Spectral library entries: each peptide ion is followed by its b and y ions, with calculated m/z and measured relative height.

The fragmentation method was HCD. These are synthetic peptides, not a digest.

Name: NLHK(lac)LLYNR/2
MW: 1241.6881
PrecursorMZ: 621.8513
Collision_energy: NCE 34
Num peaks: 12
175.119 60 y1
228.134 6 b2
289.162 8 y2
365.193 25 b3
452.225 24 y3
508.288 88 y7^2
564.830 6 y8^2
565.309 37 y4
678.393 85 y5
791.477 5 b6
878.509 100 y6
1015.568 53 y7

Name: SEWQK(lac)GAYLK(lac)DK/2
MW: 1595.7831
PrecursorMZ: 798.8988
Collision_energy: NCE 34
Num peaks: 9
147.113 45 y1
217.082 34 b2
262.140 42 y2
462.256 61 y3
575.340 38 y4
738.403 26 y5
809.440 11 y6
866.462 100 y7
1066.578 70 y8

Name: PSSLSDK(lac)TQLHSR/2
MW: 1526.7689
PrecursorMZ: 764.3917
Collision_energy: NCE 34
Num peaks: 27
175.119 19 y1
185.092 21 b2
262.151 27 y2
272.124 34 b3
385.208 8 b4
399.210 35 y3
471.262 3 y7^2
472.240 4 b5
512.294 21 y4
572.291 10 y9^2
587.267 8 b6
628.833 5 y10^2
640.353 18 y5
672.349 13 y11^2
715.865 14 y12^2
741.400 36 y6
787.383 3 b7
888.431 3 b8
941.516 42 y7
1016.490 3 b9
1056.543 40 y8
1143.575 100 y9
1256.659 19 y10
1266.632 5 b11
1343.691 28 y11
1353.664 3 b12
1430.723 27 y12

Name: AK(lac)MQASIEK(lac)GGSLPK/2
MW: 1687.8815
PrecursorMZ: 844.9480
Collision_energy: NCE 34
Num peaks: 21
147.113 4 y1
244.166 41 y2
272.160 100 b2
357.250 7 y3
403.201 22 b3
444.282 4 y4
501.303 7 y5
531.260 7 b4
558.325 25 y6
602.297 8 b5
689.329 1 b6
758.441 19 y7
802.413 2 b7
809.429 1 y14^2
887.483 28 y8
931.455 1 b8
1000.567 17 y9
1087.599 47 y10
1158.636 46 y11
1286.695 23 y12
1417.736 40 y13

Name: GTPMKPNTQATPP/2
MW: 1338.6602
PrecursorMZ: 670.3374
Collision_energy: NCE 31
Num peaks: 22
116.071 6 y1
159.076 3 b2
213.123 100 y2
256.129 1 b3
314.171 4 y3
385.208 1 y4
387.170 1 b4
478.237 1 b9^2
515.265 1 b5
542.776 1 y10^2
564.279 1 b11^2
591.303 1 y11^2
728.357 1 y7
825.410 1 y8
827.408 1 b8
953.505 1 y9
955.467 1 b9
1026.504 1 b10
1084.546 1 y10
1127.551 8 b11
1181.598 1 y11
1224.604 1 b12